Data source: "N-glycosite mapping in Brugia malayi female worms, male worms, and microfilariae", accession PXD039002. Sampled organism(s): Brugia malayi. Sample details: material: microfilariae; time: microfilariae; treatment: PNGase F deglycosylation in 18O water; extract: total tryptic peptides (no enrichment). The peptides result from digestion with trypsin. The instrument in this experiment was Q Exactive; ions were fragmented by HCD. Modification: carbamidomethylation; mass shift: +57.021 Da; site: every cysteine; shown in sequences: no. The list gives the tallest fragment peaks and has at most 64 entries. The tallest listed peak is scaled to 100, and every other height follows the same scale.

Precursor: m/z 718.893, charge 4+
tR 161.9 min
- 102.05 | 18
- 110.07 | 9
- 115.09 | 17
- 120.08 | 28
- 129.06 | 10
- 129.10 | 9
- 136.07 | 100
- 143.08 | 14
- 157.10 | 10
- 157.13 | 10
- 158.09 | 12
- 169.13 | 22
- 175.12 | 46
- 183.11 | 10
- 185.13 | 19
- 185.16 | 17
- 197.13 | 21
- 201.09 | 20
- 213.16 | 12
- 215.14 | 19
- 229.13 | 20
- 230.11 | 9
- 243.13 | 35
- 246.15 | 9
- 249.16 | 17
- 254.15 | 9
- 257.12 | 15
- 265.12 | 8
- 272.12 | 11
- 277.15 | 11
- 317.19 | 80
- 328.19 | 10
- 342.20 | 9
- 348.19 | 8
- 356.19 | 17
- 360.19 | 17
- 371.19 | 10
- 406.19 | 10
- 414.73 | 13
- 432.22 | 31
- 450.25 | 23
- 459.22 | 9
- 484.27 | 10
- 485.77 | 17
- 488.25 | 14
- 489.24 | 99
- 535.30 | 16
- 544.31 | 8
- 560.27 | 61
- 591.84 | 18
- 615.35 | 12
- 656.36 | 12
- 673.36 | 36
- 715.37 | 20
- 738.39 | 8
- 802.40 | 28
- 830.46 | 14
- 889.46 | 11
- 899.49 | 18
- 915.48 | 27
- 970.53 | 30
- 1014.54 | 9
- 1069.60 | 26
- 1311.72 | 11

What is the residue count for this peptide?
Number of residues: 29.

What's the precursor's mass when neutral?
2871.543 Da, obtained as 4 × (m/z − 1.00728).

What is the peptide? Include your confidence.
VGAGAPVYLAAVLEYLAAEVLELAGN(deam)AAR
Posterior probability: 98%
Other contenders: none found

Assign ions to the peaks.
102.05 = immonium E, 115.09 = internal AA-CO, 129.06 = internal GA, 129.10 = a2, 136.07 = immonium Y, 143.08 = internal AA, 157.10 = b2, 157.13 = internal LA-CO, 158.09 = y1-NH3, 169.13 = internal PV-CO, 175.12 = y1, 185.13 = internal LA, 185.16 = internal VL-CO, 197.13 = internal PV, 201.09 = internal AE, 213.16 = internal VL, 215.14 = internal LE-CO, 229.13 = y2-NH3, 243.13 = internal LE, 246.15 = y2, 249.16 = internal YL-CO, 257.12 = internal GAGA, 272.12 = internal AAE, 277.15 = internal YL, 317.19 = y3, 328.19 = a5, 342.20 = internal VLE, 348.19 = internal YLA, 356.19 = b5, 360.19 = internal PVY, 371.19 = internal AAEV, 406.19 = internal LEY, 432.22 = y4, 489.24 = y5, 544.31 = internal PVYLA, 560.27 = y6, 615.35 = internal PVYLAA, 673.36 = y7, 715.37 = b8, 802.40 = y8, 899.49 = b10, 915.48 = y9, 970.53 = b11, 1014.54 = y10, 1069.60 = b12, 1311.72 = b14

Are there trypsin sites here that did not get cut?
No site was missed.

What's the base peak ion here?
m/z 136.07 is due to immonium Y, that is, the immonium ion of tyrosine.

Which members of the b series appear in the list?
b2, b5, b8, b10, b11, b12 and b14.